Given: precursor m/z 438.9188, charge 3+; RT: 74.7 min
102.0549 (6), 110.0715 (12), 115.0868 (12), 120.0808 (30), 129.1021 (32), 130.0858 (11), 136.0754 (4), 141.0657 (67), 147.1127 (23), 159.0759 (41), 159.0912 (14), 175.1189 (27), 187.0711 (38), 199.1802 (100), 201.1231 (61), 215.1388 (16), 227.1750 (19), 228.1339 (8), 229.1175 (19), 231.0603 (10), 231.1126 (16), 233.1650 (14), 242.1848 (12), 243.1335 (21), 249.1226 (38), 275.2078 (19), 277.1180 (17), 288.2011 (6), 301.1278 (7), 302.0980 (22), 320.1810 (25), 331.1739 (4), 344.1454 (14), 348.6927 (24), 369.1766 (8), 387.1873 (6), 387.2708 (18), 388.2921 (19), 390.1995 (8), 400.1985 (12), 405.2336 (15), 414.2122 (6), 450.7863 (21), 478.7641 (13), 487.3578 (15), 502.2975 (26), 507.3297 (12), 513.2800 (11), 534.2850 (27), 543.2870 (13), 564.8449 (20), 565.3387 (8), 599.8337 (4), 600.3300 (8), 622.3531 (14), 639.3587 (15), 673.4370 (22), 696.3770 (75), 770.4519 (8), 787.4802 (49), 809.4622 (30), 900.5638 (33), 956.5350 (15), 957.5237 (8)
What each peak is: 147.1127 -> y1, 275.2078 -> y2, 388.2921 -> y3, 487.3578 -> y4, 673.4370 -> y5, 787.4802 -> y6, 900.5638 -> y7, 450.7863 -> y7++, 507.3297 -> y8++, 564.8449 -> y9++, 622.3531 -> y10++, 187.0711 -> b2, 302.0980 -> b3, 129.1021 -> y1-H2O, 130.0858 -> y1-NH3, 770.4519 -> y6-NH3, 159.0759 -> a2, 344.1454 -> DDI internal, 400.1985 -> NWV internal, 414.2122 -> INW internal, 513.2800 -> INWV internal, 159.0912 -> immonium W
Interpretation: ADDIINWVLKK, probability 0.99
PTMs: none
Molecular formula: C61H99N15O17
Monoisotopic mass: 1313.7343 Da
Error: +0.2 ppm
Matched intensity: 34%
Bonds covered: 10 of 10
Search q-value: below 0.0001
Protein's organism: Nasonia vitripennis
Observed mass: 1313.735 Da
Order taken from the database: none
Likely co-fragmented peptide: LLEFLGHDVLR, charge 3, m/z 437.92; its peaks: 175.1189 -> y1, 227.1750 -> b2, 288.2011 -> y2, 387.2708 -> y3, 502.2975 -> y4, 639.3587 -> y5, 696.3770 -> y6, 809.4622 -> y7, 956.5350 -> y8

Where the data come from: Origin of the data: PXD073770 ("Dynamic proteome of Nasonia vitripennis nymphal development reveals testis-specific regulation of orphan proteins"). The sample is from Nasonia vitripennis. The proteins had been digested by trypsin. Instrument used: Q Exactive HF.